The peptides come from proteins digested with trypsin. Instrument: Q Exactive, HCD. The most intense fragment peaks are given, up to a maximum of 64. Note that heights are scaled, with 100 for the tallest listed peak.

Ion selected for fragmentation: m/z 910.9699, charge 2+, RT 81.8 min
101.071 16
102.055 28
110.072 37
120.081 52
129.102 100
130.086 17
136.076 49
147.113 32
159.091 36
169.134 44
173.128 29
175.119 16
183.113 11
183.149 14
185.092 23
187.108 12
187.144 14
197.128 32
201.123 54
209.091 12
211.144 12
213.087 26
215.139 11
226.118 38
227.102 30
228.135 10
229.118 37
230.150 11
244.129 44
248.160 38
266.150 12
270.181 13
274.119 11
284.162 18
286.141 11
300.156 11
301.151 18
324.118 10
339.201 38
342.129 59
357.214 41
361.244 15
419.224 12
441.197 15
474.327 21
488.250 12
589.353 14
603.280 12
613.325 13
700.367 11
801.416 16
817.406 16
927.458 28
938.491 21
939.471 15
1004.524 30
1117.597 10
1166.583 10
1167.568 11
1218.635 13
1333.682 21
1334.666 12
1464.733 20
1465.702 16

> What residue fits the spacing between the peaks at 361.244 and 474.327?
Gap: 113.083 | Match: leucine or isoleucine (L/I) | Residue mass: 113.084

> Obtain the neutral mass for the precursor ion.
It is 1819.925 Da, since (m/z − 1.00728) × 2 gives that value.

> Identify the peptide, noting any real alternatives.
DKLMDTLSNDVDLLTK
Reliability: confident
Runners-up: nothing close

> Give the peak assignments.
y1-H2O	129.102
y1-NH3	130.086
y1	147.113
b2-H2O	226.118
b2-NH3	227.102
y2-H2O	230.150
b2	244.129
y2	248.160
b3-H2O	339.201
b3	357.214
y3	361.244
y4	474.327
b4	488.250
y5	589.353
b5	603.280
b7	817.406
y9	1004.524
y12	1333.682
y13	1464.733